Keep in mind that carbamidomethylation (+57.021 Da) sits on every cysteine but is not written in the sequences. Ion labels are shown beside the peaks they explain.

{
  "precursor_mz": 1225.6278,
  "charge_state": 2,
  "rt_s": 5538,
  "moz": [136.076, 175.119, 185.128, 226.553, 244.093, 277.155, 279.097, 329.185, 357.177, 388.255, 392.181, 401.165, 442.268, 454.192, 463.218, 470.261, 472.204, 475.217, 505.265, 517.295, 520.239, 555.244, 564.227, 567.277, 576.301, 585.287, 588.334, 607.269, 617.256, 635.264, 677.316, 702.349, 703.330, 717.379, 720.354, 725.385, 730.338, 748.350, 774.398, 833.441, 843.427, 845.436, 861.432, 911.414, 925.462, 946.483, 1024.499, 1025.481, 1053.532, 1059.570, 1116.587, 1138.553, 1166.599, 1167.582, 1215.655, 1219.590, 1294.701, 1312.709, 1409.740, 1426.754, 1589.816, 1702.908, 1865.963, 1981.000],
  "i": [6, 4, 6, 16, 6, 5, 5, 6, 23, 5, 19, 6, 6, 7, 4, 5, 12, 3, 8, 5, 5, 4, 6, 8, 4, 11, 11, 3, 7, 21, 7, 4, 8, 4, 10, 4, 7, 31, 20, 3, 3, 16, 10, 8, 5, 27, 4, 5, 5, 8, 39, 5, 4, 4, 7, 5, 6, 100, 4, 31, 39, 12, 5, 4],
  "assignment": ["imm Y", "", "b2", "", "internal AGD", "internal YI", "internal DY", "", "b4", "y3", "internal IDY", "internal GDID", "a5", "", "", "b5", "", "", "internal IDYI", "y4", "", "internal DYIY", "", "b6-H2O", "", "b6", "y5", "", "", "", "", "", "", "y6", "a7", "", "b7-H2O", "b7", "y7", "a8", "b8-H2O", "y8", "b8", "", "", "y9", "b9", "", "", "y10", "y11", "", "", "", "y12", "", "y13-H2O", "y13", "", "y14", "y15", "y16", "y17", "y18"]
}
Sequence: IAGDIDYIYNPVGLTAGEAEQLK, probability 0.99
Mods: none | Protein match: ABC-type dipeptide transport system, periplasmic component (Ferpe_1462, H9UDD8) | Species: Fervidobacterium pennivorans | Neutral mass: 2449.241 Da | Cleavage: one end was not made by the enzyme

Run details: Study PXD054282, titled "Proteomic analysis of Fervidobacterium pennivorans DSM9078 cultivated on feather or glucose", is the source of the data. This sample is of Fervidobacterium pennivorans DSM 9078 origin. Conditions of this sample: strain: DSM 9078; genome: CP003260. The proteins were cleaved with trypsin. Instrument used: Orbitrap Exploris 480.